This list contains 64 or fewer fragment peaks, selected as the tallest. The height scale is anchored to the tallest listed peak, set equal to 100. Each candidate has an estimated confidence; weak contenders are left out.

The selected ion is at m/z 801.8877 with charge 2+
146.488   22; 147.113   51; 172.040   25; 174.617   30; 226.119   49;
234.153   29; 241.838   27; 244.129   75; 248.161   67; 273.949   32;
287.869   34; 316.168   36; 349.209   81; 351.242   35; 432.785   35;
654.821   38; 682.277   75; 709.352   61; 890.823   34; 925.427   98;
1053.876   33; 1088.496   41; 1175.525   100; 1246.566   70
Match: KDIASYTDSC[+57.0215]LTTK
Match confidence: very high, 99%
Modifications: carbamidomethylation on C10
Elemental formula: C67H111N17O26S
Theoretical neutral mass: 1601.7607 Da
Mass error: +0.1 ppm
Intensity explained: 59%
Backbone bonds with an ion: 9 of 13
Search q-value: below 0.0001
Taxon: Flavobacterium johnsoniae
Residues whose order the peaks leave open: K1-D2, T7-D8, S9-L11
Peak assignments: 147.113 y1, 226.119 b2-H2O, 244.129 b2, 248.161 y2, 349.209 y3, 709.352 y6, 925.427 y8, 1088.496 y9, 1175.525 y10, 1246.566 y11

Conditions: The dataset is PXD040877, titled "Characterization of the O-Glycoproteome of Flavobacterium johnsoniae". Organism: Flavobacterium johnsoniae UW101. The sample: strain: UW101; extract: SDS-PAGE gel bands, trypsin digest. Protease for the digest: trypsin. Data were collected on Orbitrap Fusion Lumos.